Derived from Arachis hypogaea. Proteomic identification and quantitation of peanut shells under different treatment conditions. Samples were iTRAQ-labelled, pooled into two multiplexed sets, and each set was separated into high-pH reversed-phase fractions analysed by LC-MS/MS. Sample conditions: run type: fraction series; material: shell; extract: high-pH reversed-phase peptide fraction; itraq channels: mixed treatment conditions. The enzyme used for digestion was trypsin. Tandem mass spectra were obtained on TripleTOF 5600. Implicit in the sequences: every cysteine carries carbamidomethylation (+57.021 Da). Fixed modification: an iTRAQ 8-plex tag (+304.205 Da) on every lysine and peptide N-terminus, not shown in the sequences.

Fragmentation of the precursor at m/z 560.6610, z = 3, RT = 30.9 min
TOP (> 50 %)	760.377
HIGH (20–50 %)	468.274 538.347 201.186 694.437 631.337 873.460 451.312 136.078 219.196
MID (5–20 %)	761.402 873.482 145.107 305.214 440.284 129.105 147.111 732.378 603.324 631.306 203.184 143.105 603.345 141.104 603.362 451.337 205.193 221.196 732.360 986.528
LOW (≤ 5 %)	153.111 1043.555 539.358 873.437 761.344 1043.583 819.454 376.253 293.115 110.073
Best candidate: YYEILGVSK (prob. 0.99)
Theoretical neutral mass: 1678.9755 Da
Mass error: -8.5 ppm
Intensity explained: 53%
Bond coverage: 7 of 8
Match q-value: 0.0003
Observed mass: 1678.961 Da
Fragment matches: 760.377 = b3 | 468.274 = b1 | 538.347 = y2 | 694.437 = y4 | 631.337 = b2 | 873.460 = b4 | 451.312 = y1 | 732.378 = a3 | 603.345 = a2